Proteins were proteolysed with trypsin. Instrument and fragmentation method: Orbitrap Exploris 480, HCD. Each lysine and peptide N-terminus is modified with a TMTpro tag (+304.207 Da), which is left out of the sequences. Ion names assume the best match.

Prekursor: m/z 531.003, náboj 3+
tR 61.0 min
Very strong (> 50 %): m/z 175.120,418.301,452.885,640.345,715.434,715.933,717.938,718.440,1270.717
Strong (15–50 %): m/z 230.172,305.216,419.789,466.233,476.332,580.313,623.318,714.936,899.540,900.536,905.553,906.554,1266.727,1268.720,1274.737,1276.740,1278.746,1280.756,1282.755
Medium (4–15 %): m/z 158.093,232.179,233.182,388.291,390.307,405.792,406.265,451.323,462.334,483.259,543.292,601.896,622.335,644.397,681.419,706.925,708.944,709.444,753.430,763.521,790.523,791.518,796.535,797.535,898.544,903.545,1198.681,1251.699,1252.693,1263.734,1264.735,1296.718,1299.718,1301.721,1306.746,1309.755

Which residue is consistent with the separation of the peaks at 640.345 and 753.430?
Observed difference: 113.085. Matching residue: leucine or isoleucine (L/I). Residue mass: 113.084.

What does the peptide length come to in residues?
Peptide length = 9 residues.

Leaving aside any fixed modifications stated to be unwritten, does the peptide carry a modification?
Negative.

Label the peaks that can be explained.
158.093: y1-NH3
175.120: y1
305.216: cleaved tag
406.265: b1
419.789: b2(2+)
466.233: internal PPGVD
476.332: b3(2+)
543.292: y5
601.896: b6(2+)
622.335: y6-H2O
623.318: y6-NH3
640.345: y6
708.944: b8(2+)
709.444: b8(2+) iso1
753.430: y7

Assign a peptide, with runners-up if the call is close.
TKLPPGVDR
Confidence in the match: 99%